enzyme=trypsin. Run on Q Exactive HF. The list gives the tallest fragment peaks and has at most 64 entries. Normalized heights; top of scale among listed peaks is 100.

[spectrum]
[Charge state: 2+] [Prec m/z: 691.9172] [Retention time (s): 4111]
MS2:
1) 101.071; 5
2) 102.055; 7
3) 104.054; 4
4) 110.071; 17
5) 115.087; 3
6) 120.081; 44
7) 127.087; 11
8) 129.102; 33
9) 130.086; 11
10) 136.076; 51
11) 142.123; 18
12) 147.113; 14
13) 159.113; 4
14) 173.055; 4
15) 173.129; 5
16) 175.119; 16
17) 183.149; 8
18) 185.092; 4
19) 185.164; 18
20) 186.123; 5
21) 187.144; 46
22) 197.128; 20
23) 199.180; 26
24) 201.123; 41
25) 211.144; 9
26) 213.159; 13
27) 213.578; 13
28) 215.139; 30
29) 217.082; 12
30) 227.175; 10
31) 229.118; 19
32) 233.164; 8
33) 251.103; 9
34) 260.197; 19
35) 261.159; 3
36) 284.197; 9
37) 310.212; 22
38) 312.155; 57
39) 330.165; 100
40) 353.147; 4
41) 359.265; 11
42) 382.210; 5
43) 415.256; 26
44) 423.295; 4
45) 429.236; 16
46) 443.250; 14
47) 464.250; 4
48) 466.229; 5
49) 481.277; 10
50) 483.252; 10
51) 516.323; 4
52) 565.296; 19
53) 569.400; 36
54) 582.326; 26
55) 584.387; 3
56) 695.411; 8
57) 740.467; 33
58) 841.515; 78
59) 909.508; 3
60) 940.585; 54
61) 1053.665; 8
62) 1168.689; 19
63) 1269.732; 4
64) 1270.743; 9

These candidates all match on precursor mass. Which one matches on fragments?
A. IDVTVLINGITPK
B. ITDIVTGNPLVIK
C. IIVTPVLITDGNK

Candidate B. Count of matched b and y ions: 4 for A, 13 for B and 4 for C.

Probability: 99%
Ion assignments:
  129.102 y1-H2O
  130.086 y1-NH3
  147.113 y1
  173.129 int VT-CO
  183.149 int PL-CO
  185.164 int IV-CO
  187.144 a2
  197.128 b2-H2O
  201.123 int VT
  211.144 int PL
  213.159 int IV
  215.139 b2
  217.082 int TD
  229.118 int DI
  260.197 y2
  310.212 int PLV
  312.155 b3-H2O
  330.165 b3
  359.265 y3
  382.210 int GNPL
  415.256 a4
  423.295 int PLVI
  429.236 int TDIV
  443.250 b4
  569.400 y5
  740.467 y7
  841.515 y8
  940.585 y9
  1053.665 y10
  1168.689 y11
  1269.732 y12